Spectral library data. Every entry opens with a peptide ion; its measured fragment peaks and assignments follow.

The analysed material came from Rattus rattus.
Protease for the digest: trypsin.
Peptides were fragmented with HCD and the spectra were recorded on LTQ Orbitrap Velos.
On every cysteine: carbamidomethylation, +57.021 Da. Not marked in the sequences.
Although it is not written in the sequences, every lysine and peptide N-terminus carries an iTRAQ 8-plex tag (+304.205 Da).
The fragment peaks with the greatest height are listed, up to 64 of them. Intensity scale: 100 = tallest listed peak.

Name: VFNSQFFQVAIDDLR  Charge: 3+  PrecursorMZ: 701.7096
- 445.120,100
- 288.203,87 = y_2
- 404.278,60 = b_1
- 175.119,34 = y_1
- 665.389,21 = b_3
- 551.346,21 = b_2
- 880.479,20 = b_5
- 461.300,17
- 403.230,16 = y_3
- 418.294,15
- 429.089,14
- 201.184,12
- 305.209,12 = cleaved tag
- 801.448,12 = y_7
- 276.134,12 = int QF
- 271.176,11 = y_2-NH3
- 752.423,10 = b_4
- 158.093,10 = y_1-NH3
- 101.071,9 = immonium Q
- 548.369,9
- 376.280,8 = a_1
- 145.102,7
- 157.134,7 = int AI-CO
- 267.149,7
- 203.184,7
- 344.145,7 = int IDD
- 143.101,7
- 201.124,7 = int ID-CO
- 451.316,6
- 631.340,6 = y_5
- 862.472,6 = b_5-H2O
- 219.194,6
- 1027.547,6 = b_6
- 183.113,6
- 136.076,6
- 147.110,6
- 141.094,6
- 362.232,6
- 657.420,5
- 262.118,5 = int FN
- 728.459,5
- 376.714,5
- 523.350,5 = a_2
- 518.258,5 = y_4
- 165.103,5
- 415.184,5 = int AIDD
- 169.134,5
- 367.708,5
- 734.413,5 = b_4-H2O
- 769.448,5
- 229.118,5 = int ID
- 233.129,5
- 110.071,5
- 433.305,5
- 156.113,5
- 912.475,5 = y_8-NH3
- 221.194,4
- 197.129,4
- 852.486,4 = a_5
- 331.140,4
- 228.134,4 = int QV
- 185.129,4 = int AI
- 102.055,4
- 216.097,4 = int SQ
Confidence in the match: 99%

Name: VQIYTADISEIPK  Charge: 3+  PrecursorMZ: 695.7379
- 548.368,100 = y_2
- 532.336,97 = b_2
- 645.421,70 = b_3
- 404.278,61 = b_1
- 451.315,42 = y_1
- 136.076,33 = immonium Y
- 1095.597,32 = b_7
- 274.688,29 = y_2^2
- 201.184,28
- 808.484,23 = b_4
- 445.120,20
- 219.194,20
- 203.184,20
- 305.209,16 = cleaved tag
- 201.124,15 = int IS
- 288.119,15 = int TAD
- 617.426,13 = a_3
- 221.194,12
- 891.521,11 = b_5-H2O
- 217.082,11 = int SE
- 266.672,10
- 141.094,10
- 284.180,9
- 201.107,9
- 145.108,9
- 147.109,9
- 143.101,9
- 376.283,9 = a_1
- 446.264,8
- 265.118,8 = int YT
- 504.342,8 = a_2
- 205.191,7
- 455.269,7
- 323.214,7
- 451.182,7 = int YTAD
- 247.108,7 = int YT-H2O
- 173.092,6 = int TA
- 909.534,6 = b_5
- 298.140,6
- 215.122,6
- 223.201,6
- 102.055,6 = immonium E
- 199.072,5 = int SE-H2O
- 237.124,5 = int YT-CO
- 139.087,5
- 183.113,5 = int IS-H2O
- 360.191,5
- 530.356,5 = y_2-H2O
- 980.571,5 = b_6
- 233.132,4
- 282.172,4
- 129.102,4
- 780.489,4 = a_4
- 661.453,4 = y_3
- 539.294,4
- 189.087,4 = int SE-CO
- 149.116,4
- 962.559,4 = b_6-H2O
- 433.171,3
- 644.418,3 = y_3-NH3
- 199.099,3
- 229.118,3 = int DI
- 159.104,3
- 505.325,3
Confidence in the match: 99%

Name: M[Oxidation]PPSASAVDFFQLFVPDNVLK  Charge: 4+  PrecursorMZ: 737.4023
- 452.245,100 = b_1
- 445.120,56
- 451.315,37 = y_1
- 564.398,35 = y_2
- 989.590,26 = y_6
- 725.348,25
- 327.130,19 = int PDN
- 276.135,14 = int FQ
- 388.247,13
- 426.198,12 = int VPDN
- 962.486,12 = b_7
- 1176.584,11 = b_9
- 472.742,10
- 422.204,9
- 398.203,9
- 201.184,9
- 213.087,8 = int PD
- 804.421,8 = b_5
- 872.415,8
- 429.089,8
- 219.194,8
- 437.224,7
- 873.433,7 = b_6-H2O
- 305.210,7 = cleaved tag
- 837.448,6
- 777.511,6 = y_4
- 495.299,6 = y_6^2
- 389.219,6 = int FQL
- 891.453,6 = b_6
- 451.242,6
- 588.795,5
- 481.747,5
- 221.195,5
- 440.214,5 = int PPSAS
- 203.184,5
- 531.283,5 = b_2-H2O
- 561.335,4
- 263.103,4 = int DF
- 101.071,4 = immonium Q
- 335.171,4
- 261.160,4 = int LF
- 690.381,4
- 610.322,4
- 493.239,4
- 233.164,4 = int LF-CO
- 141.094,4
- 143.101,4
- 267.148,4 = int FF-CO
- 235.108,4 = int DF-CO
- 393.708,4
- 663.467,4 = y_3
- 185.092,4 = int PS
- 145.107,3
- 145.104,3
- 242.150,3 = int QL
- 1061.556,3 = b_8
- 1147.546,3
- 511.244,3 = int PPSASA
- 353.179,3 = int PPSA
- 295.144,3 = int FF
- 205.190,3
- 147.110,3
- 282.146,3 = int PPS
- 367.193,3
Confidence in the match: 99%